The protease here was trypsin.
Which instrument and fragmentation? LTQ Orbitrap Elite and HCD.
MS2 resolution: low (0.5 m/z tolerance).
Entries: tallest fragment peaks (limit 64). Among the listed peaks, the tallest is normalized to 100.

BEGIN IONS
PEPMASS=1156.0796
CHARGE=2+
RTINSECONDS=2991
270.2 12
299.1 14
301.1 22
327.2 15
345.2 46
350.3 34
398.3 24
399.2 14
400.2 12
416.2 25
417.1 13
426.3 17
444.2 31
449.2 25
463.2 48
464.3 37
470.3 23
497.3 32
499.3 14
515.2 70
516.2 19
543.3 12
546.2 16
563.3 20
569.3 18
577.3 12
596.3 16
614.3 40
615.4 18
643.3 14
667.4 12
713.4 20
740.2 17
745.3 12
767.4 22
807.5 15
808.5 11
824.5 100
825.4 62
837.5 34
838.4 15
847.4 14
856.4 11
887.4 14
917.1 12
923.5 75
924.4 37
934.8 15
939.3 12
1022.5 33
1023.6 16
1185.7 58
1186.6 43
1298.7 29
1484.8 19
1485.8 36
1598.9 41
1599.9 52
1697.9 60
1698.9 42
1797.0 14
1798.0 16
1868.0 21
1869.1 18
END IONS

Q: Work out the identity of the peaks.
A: y4 = 449.2, y5 +N = 563.3, y7 +GF = 767.4, y8 +G = 824.5, y9 +V = 923.5, y10 +V = 1022.5, y11 +Y = 1185.7, y12 +I = 1298.7, y14 +GE = 1484.8, y15 +N = 1598.9, y16 +V = 1697.9, y17 +V = 1797.0, y18 +A = 1868.0, y18^2 = 934.8, b4 = 345.2, b5 +V = 444.2, b6 +A = 515.2, b7 +V = 614.3, b8 +V = 713.4, b3-H2O = 270.2, b4-H2O = 327.2, b5-H2O = 426.3, b6-H2O = 497.3, b7-H2O = 596.3, a5 = 416.2, a10 = 856.4, b6 isotope = 516.2, b7 isotope = 615.4, y8 isotope = 825.4, y9 isotope = 924.4, y10 isotope = 1023.6, y11 isotope = 1186.6, y16 isotope = 1698.9, y17 isotope = 1798.0, y18 isotope = 1869.1

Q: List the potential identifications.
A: DTAGVAVVNGEIYVVGGFNSTNK [0.99]

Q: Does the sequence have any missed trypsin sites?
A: None were missed.